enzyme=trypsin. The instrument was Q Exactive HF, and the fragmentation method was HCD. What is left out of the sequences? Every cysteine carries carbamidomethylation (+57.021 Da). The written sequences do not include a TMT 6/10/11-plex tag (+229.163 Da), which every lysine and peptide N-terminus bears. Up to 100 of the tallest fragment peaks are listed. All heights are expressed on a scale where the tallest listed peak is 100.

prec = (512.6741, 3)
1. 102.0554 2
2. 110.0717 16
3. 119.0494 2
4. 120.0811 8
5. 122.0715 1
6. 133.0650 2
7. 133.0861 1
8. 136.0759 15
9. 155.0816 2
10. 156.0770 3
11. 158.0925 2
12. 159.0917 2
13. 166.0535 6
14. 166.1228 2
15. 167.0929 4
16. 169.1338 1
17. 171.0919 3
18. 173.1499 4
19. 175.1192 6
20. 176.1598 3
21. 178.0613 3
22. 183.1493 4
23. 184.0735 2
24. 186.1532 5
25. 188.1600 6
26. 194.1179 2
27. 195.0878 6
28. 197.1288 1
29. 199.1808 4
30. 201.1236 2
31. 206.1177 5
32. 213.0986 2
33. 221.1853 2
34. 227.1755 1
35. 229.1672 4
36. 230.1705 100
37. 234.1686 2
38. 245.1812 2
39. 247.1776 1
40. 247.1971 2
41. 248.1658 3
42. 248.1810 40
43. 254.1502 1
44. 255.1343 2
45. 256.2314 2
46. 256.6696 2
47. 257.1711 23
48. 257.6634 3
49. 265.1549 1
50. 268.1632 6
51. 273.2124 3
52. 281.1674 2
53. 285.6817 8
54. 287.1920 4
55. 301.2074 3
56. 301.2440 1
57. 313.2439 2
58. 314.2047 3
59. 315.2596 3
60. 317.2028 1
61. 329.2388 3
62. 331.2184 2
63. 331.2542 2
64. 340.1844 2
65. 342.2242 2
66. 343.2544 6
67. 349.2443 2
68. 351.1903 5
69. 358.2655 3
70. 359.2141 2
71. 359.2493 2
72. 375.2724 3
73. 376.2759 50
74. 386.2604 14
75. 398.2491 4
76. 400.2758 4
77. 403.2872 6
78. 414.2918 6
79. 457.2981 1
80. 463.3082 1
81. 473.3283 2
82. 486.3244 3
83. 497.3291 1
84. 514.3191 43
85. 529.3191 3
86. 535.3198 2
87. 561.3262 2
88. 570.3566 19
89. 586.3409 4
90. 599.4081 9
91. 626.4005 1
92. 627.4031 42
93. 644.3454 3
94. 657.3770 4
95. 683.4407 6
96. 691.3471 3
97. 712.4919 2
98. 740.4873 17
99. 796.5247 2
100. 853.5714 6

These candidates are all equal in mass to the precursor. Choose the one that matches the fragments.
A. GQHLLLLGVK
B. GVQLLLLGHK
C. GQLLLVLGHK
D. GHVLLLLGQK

B - GVQLLLLGHK. Matched b and y ions per candidate: 2 for A, 13 for B, 8 for C and 2 for D.

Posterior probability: 99%
Fragment matches:
110.0717,Imm-H
167.0929,int(GH-28)
195.0878,int(GH)
199.1808,int(LL-28)
227.1755,int(LL)
230.1705,cleaved tag
257.1711,y2^2
285.6817,y3^2
287.1920,b1
342.2242,y4^2
358.2655,a2
359.2493,y1-17
376.2759,y1
386.2604,b2
486.3244,a3
514.3191,b3
570.3566,y3
599.4081,a4
627.4031,b4
683.4407,y4
712.4919,a5
740.4873,b5
796.5247,y5
853.5714,b6